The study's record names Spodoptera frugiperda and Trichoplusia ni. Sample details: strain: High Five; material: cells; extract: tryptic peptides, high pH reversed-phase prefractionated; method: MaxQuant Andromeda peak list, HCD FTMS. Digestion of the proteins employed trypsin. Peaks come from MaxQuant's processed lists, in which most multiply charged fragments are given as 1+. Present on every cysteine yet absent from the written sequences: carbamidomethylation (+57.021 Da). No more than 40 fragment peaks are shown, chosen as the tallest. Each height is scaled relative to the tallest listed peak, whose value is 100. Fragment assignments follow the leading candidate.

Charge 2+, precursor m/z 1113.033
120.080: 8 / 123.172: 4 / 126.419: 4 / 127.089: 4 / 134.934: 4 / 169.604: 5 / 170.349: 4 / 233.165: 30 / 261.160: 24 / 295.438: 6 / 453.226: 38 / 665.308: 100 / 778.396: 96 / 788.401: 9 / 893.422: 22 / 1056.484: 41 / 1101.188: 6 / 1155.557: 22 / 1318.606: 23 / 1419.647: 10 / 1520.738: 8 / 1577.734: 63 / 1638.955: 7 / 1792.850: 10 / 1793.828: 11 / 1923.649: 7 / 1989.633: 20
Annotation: 665.31 (y5), 778.40 (y6), 1577.73 (y13), 1056.48 (y8), 453.23 (y3), 233.17 (a2), 261.16 (b2), 1318.61 (y10), 893.42 (y7), 1155.56 (y9), 1419.65 (y11), 1792.85 (y15), 788.40 (b8-H2O), 120.08 (imm(F)), 1520.74 (y12)
Possible identities: {"FLATSQGTTYVYDIPDMFR": 0.99}
Mods: none; Elemental formula: C102H149N23O31S; Calculated mass: 2224.0511 Da; Matched intensity: 86%; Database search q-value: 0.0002; Residues the ladder does not order: F1-L2, A3-T4, S5-Q6, P15-D16, M17-R19